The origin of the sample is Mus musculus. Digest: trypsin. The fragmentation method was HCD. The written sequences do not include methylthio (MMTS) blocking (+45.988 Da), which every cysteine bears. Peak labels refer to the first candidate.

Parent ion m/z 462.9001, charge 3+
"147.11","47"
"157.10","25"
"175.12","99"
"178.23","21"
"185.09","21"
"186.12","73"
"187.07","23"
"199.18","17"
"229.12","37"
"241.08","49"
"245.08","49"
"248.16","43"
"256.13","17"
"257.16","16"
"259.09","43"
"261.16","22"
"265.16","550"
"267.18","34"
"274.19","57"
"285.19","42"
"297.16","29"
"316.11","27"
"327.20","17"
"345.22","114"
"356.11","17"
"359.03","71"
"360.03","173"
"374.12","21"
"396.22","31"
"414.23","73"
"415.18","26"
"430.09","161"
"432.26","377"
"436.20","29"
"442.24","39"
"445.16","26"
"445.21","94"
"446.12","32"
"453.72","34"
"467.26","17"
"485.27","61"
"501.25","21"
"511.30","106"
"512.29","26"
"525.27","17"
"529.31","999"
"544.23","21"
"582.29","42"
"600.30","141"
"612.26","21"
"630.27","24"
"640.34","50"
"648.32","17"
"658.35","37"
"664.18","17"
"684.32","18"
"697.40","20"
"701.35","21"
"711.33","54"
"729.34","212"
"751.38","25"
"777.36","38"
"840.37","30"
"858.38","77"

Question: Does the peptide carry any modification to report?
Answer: No modifications to list.

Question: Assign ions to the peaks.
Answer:
mz,ion
157.10,int(PS-CO)
175.12,y1
185.09,int(PS)
186.12,b2
187.07,int(AD)
229.12,int(VE)
241.08,int(EE-H2O)
245.08,int(DE)
256.13,int(PSA)
257.16,y2-NH3
259.09,int(EE)
265.16,y5^2
267.18,b3-H2O
274.19,y2
285.19,b3
316.11,int(EAD)
345.22,y3
356.11,int(DEE-H2O)
374.12,int(DEE)
396.22,b4-H2O
414.23,b4
415.18,int(VEAD)
432.26,y4
445.16,int(EADE)
467.26,b5-H2O
485.27,b5
511.30,y5-H2O
512.29,y5-NH3
529.31,y5
582.29,b6-H2O
600.30,b6
640.34,y6-H2O
658.35,y6
701.35,a7
711.33,b7-H2O
729.34,b7
840.37,b8-H2O
858.38,b8

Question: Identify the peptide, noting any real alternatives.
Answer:
- GKVEADEEPSAVR | 0.99

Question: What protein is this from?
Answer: Proliferation marker protein Ki-67 (Mki67, E9PVX6), residues 2789 to 2801.

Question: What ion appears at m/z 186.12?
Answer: The ion observed at m/z 186.12 is b2. It represents the first 2 residues (GK), charge 1+.